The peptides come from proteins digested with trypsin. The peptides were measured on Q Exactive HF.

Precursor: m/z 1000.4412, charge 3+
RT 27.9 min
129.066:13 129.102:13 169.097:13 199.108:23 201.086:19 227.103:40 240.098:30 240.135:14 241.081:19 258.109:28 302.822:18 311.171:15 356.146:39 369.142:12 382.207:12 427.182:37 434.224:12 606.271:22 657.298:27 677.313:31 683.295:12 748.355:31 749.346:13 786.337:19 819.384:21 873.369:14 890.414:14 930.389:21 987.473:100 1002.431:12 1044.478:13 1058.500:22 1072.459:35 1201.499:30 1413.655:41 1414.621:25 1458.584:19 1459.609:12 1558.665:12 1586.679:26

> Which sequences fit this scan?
{"RQAGEDESGAAEQEQPEEAPAAAAGDEASK": "99%"}

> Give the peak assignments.
y4 434.224 | y6 606.271 | y7 677.313 | y8 748.355 | y9 819.384 | y10 890.414 | y11 987.473 | y12 1058.500 | y15 1413.655 | b6 657.298 | b7 786.337 | b8 873.369 | b9 930.389 | b11 1072.459 | b12 1201.499 | b14 1458.584 | b15 1586.679 | y1-H2O 129.102 | a15 1558.665 | int(AG) 129.066 | int(AP) 169.097 | int(PE-CO) 199.108 | int(AE) 201.086 | int(PE) 227.103 | int(EQ-H2O) 240.098 | int(APA) 240.135 | int(EQ) 258.109 | int(APAA) 311.171 | int(PEE) 356.146 | int(PAAAA) 382.207 | int(PEEA) 427.182

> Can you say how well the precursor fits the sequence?
The calculated m/z comes out at 1000.4414, for an error of -0.2 ppm.

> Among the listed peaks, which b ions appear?
b6, b7, b8, b9, b11, b12, b14 and b15.